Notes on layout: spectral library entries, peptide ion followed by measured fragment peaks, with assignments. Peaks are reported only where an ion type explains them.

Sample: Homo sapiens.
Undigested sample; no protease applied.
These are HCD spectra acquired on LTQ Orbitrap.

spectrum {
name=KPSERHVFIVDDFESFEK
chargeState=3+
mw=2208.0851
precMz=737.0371
MZ,Abund,assignment
110.07,23,imm(H)
120.08,67,imm(F)
129.10,100,y1-H2O
130.09,10,y1-NH3
147.11,19,y1
185.09,12,PS internal
189.09,23,SE-CO internal
217.08,10,SE internal
226.15,11,b2
258.14,14,y2-H2O
276.15,16,y2
417.73,14,b7++
482.75,10,b8-NH3++
491.27,20,b8++
510.26,21,y4
539.30,10,b9-NH3++
547.81,17,b9++
597.34,12,b10++
706.36,11,PSERHV internal
712.37,12,b12++
731.36,33,prec-NH3+++
786.36,17,y6
850.41,14,b14++
901.39,17,y7
992.47,18,y16++
1016.41,31,y8
1041.00,58,y17++
1115.48,27,y9
1228.57,17,y10
1375.63,10,y11
}
Probability correct: 99%

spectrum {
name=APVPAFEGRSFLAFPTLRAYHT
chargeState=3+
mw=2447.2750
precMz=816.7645
MZ,Abund,assignment
110.07,7,imm(H)
120.08,11,imm(F)
136.08,4,imm(Y)
141.10,23,a2
169.10,44,b2
169.13,8,PV-CO internal
197.13,4,PV internal
257.12,3,y2
268.16,10,b3
479.76,6,y8++
553.29,3,y9++
727.71,11,y19+++
861.45,4,y7
868.96,6,y15++
869.46,7,y15++ isotope
933.48,3,y16++
958.51,24,y8
1007.02,4,y17++
1042.53,8,y18++
1082.06,6,y19-H2O++
1082.56,10,y19-NH3++
1091.06,100,y19++
1105.57,5,y9
1140.60,16,y20++
1176.61,3,y10
1289.71,2,y11
1523.79,2,y13
}
Probability correct: 99%

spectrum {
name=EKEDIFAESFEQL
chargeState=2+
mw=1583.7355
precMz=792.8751
MZ,Abund,assignment
120.08,100,imm(F)
132.10,12,y1
201.09,9,AE internal
207.11,11,SF-CO internal
235.11,21,SF internal
240.10,44,EQ-H2O internal
240.13,25,b2-H2O
242.15,58,y2-H2O
243.13,65,y2-NH3
258.11,13,EQ internal
258.14,16,b2
260.16,26,y2
270.11,11,AES-H2O internal
277.12,26,FE internal
288.12,11,AES internal
346.14,9,ESF-H2O internal
358.16,14,EDI internal
364.15,13,ESF internal
369.18,14,b3-H2O
372.17,24,y3-NH3
435.18,10,FAES internal
484.20,16,b4-H2O
502.21,13,b4
597.28,16,b5-H2O
615.30,14,b5
762.36,13,b6
815.38,10,b7-H2O
833.40,11,b7
944.43,14,b8-H2O
962.44,20,b8
1031.47,17,b9-H2O
1049.48,16,b9
1178.54,9,b10-H2O
1179.53,12,b10-H2O isotope
1196.53,16,b10
1325.58,14,b11
}
Probability correct: 99%